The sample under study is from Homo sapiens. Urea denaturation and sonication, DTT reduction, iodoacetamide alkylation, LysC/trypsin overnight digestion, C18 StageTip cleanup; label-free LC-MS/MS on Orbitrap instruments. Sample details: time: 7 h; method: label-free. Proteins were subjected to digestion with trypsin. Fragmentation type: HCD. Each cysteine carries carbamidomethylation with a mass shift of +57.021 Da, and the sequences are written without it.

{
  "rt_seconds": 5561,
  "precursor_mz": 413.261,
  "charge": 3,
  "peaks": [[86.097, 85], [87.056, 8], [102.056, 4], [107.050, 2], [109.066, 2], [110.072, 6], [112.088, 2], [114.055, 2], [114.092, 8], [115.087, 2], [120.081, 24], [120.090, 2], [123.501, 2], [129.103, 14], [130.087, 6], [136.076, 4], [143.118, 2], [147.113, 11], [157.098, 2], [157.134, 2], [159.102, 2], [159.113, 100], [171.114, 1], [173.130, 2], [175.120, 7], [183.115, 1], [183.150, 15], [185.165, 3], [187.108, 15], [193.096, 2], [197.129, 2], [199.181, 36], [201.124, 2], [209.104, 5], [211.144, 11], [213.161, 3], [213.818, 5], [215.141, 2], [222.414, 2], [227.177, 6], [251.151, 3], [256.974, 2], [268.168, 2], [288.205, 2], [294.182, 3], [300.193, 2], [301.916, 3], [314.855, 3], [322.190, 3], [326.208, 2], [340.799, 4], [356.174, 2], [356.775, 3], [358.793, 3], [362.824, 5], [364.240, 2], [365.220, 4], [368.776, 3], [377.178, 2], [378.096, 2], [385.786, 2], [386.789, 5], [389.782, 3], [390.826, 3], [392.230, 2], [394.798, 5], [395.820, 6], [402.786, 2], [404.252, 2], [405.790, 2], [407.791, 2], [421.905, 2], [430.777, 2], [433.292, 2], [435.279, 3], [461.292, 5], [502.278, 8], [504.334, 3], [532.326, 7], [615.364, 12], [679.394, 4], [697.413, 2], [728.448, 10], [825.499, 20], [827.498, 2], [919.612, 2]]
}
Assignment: SVIIPLLHAFK
Conf.: secure, 99%
Theoretical neutral mass: 1236.7594 Da; Bond coverage: 9 of 10; From protein: Lysosomal-trafficking regulator (LYST, Q99698); Taxon: Homo sapiens; Measured neutral mass: 1236.761 Da
Peaks accounted for: 86.097 (imm(L/I)), 110.072 (imm(H)), 120.081 (imm(F)), 129.103 (y1-H2O), 130.087 (y1-NH3), 147.113 (y1), 159.113 (a2), 183.115 (y3²⁺), 183.150 (internal IP-CO), 185.165 (internal VI-CO), 187.108 (b2), 199.181 (internal II-CO), 209.104 (internal HA), 211.144 (internal IP), 213.161 (internal VI), 227.177 (internal II), 251.151 (internal LH), 294.182 (y2), 300.193 (b3), 322.190 (internal LHA), 356.174 (internal HAF), 365.220 (y3), 502.278 (y4), 532.326 (internal PLLHA), 615.364 (y5), 679.394 (internal PLLHAF), 728.448 (y6), 825.499 (y7)